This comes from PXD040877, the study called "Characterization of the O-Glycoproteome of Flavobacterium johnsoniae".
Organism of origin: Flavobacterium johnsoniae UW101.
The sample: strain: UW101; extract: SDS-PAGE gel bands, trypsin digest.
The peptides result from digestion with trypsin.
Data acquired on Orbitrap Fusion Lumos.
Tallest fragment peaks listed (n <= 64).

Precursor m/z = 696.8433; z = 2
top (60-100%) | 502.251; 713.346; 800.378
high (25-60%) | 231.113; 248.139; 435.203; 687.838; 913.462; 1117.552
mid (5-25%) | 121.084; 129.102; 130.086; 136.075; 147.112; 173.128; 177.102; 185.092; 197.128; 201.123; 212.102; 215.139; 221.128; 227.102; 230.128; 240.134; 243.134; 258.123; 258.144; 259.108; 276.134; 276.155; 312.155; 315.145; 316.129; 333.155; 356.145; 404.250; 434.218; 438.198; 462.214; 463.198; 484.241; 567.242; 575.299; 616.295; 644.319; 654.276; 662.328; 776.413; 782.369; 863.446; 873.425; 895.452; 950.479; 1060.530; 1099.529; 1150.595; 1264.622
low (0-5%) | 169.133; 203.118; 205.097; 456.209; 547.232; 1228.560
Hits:
- QFGFLSPNPEEK [secure, 99%]
PTMs: none; Molecular formula: C64H93N15O20; Monoisotopic mass: 1391.6721 Da; Matched intensity: 72%; Bonds covered: 10 of 11; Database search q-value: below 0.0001; Order taken from the database: P9-E10
Annotated peaks:
| m/z | ion |
|---|---|
| 147.112 | y1 |
| 276.155 | y2 |
| 502.251 | y4 |
| 616.295 | y5 |
| 713.346 | y6 |
| 800.378 | y7 |
| 913.462 | y8 |
| 1060.530 | y9 |
| 1264.622 | y11 |
| 276.134 | b2 |
| 333.155 | b3 |
| 129.102 | y1-H2O |
| 130.086 | y1-NH3 |
| 258.144 | y2-H2O |
| 484.241 | y4-H2O |
| 782.369 | y7-H2O |
| 895.452 | y8-H2O |
| 258.123 | b2-H2O |
| 259.108 | b2-NH3 |
| 315.145 | b3-H2O |
| 316.129 | b3-NH3 |
| 462.214 | b4-H2O |
| 463.198 | b4-NH3 |
| 575.299 | b5-H2O |
| 662.328 | b6-H2O |
| 873.425 | b8-H2O |
| 1099.529 | b10-H2O |
| 1228.560 | b11-H2O |
| 248.139 | a2 |
| 687.838 | prec-H2O^2+ |
| 173.128 | int. LS-CO |
| 177.102 | int. FG-CO |
| 185.092 | int. SP |
| 201.123 | int. LS |
| 205.097 | int. FG |
| 212.102 | int. PN |
| 227.102 | int. PE |
| 356.145 | int. PEE |
| 438.198 | int. PNPE |
| 567.242 | int. PNPEE |